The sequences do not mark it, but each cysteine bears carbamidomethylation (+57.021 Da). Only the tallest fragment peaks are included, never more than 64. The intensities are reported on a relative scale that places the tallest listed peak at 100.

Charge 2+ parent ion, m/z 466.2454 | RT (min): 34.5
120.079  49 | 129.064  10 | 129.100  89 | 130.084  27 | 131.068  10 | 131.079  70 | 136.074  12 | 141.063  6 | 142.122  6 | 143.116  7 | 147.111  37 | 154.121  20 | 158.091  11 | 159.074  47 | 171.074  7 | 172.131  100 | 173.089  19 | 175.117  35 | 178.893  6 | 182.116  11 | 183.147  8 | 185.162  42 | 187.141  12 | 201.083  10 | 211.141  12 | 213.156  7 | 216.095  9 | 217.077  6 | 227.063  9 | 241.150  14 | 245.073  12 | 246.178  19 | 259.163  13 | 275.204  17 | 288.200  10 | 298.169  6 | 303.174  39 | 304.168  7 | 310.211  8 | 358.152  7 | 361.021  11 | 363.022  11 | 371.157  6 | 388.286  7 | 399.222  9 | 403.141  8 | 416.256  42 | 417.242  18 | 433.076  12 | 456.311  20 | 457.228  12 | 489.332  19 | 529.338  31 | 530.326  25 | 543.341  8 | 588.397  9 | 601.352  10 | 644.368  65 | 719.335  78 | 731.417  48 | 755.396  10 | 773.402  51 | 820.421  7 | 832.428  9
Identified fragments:
a2: 131.079
b2-H2O: 141.063
y1-NH3: 158.091
b2: 159.074
y1: 175.117
y3: 303.174
b4: 403.141
y4: 416.256
p-H2O^2: 457.228
y5: 529.338
y6: 644.368
y7-H2O: 755.396
y7: 773.402
Possible sequences:
- SAEDLLGAR, probability 0.99
PTMs: none
Chemical formula: C38H66N12O15
Calculated monoisotopic mass: 930.4771 Da
Matched intensity: 31%
Bonds covered: 6 of 8
Measured neutral mass: 930.476 Da
Order not fixed by the main ion series: S1-A2, G7-A8

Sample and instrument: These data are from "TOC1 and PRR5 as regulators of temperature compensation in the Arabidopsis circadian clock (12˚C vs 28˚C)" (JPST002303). Species of origin: Arabidopsis thaliana. Proteins were proteolysed with trypsin. The instrument in this experiment was Orbitrap Exploris 480; ions were fragmented by HCD.